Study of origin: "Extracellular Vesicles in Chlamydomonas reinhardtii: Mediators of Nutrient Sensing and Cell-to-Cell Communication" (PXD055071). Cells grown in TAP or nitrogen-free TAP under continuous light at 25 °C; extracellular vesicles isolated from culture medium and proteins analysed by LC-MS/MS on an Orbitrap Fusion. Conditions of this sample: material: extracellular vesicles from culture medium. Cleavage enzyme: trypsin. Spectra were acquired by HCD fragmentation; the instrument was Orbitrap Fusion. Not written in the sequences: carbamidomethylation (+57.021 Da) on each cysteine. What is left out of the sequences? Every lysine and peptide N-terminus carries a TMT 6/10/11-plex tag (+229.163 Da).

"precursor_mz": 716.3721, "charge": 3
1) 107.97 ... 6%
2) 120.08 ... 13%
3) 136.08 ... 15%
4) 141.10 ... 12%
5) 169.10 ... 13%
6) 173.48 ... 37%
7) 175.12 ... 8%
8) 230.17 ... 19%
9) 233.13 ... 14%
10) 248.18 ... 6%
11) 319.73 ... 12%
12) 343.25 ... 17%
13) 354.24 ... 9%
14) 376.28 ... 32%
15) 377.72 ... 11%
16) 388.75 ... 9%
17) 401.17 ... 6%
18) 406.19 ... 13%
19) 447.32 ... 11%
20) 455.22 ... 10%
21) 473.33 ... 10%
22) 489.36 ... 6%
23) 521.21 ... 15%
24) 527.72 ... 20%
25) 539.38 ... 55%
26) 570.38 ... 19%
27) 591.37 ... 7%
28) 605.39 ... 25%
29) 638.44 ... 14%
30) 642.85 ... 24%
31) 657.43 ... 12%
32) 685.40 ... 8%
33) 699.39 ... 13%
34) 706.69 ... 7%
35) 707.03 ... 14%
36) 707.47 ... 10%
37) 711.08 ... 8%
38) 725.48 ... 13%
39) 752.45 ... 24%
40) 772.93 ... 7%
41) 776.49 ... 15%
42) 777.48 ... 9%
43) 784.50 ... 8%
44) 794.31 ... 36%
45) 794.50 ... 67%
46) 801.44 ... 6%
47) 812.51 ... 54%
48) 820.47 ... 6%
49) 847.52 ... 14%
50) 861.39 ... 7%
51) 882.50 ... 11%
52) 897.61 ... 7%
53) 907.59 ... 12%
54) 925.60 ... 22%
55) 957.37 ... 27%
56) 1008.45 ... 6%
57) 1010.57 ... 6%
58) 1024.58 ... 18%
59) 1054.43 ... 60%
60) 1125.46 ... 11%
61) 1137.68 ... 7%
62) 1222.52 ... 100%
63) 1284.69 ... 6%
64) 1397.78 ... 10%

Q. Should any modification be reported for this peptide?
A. No modifications to list.

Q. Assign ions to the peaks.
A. y1 +R = 175.12, y3 +CA = 406.19, y4 +D = 521.21, y7 +SAD = 794.31, y8 +Y = 957.37, y9 +P = 1054.43, y9++ = 527.72, y10 +A = 1125.46, y11 +P = 1222.52, b1 +L = 343.25, b3 +PV = 539.38, b4 +V = 638.44, b5 +S = 725.48, b6 +S = 812.51, b7 +I = 925.60, b5-H2O = 707.47, b6-H2O = 794.50, b7-H2O = 907.59, int. PA-CO = 141.10, int. PA = 169.10, immonium Y = 136.08, intact tag = 230.17

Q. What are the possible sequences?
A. LPVVSSIPAPYSADDCAR 99%